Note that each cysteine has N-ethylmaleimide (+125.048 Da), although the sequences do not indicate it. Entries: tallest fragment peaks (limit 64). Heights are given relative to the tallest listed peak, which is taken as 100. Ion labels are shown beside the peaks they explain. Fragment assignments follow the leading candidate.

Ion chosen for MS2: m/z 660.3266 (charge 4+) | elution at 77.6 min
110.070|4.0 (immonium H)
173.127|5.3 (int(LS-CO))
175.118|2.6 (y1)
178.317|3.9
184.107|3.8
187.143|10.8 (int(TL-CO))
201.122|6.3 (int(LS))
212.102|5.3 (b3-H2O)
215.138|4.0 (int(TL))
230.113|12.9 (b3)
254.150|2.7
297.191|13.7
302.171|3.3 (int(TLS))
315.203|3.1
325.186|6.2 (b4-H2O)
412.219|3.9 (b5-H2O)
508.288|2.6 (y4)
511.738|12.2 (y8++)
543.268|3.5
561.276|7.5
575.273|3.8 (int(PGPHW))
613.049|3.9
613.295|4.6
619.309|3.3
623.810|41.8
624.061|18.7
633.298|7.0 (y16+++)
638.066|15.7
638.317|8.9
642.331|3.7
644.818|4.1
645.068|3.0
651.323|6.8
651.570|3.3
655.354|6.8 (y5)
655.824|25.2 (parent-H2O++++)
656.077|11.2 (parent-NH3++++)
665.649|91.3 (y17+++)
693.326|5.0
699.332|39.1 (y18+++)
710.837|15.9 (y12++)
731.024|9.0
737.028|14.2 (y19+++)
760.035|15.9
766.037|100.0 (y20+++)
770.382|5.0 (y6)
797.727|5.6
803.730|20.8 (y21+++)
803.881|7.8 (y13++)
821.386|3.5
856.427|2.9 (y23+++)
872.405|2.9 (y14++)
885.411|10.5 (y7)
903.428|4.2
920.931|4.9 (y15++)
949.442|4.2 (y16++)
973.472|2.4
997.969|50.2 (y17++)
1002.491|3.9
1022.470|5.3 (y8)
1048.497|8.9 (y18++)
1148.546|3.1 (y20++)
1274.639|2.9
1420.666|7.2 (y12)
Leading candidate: AGTLSLTPGPHWPMGIHDDFGYIR (prob. 0.99)
Chemical formula: C121H176N32O33S
Calculated monoisotopic mass: 2637.2798 Da
Precursor mass error: -1.0 ppm
Intensity explained: 72%
Bonds covered: 17 of 23
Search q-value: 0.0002
Protein: RNB domain-containing protein (FGENESH: predicted gene_3.87, A0A0K3CB78)
Protein's organism: Rhodotorula toruloides
Neutral mass: 2637.277 Da
Order not fixed by the main ion series: G2-T3, P13-I16, G21-I23

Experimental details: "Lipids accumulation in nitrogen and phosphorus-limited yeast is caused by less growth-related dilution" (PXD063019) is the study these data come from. Species in the dataset: Yarrowia lipolytica and Rhodotorula toruloides. Recorded for this sample: strain: IFO0880; material: cells; method: label-free data-dependent acquisition, Orbitrap Fusion Lumos. For digestion, trypsin was used. Fragmented by HCD.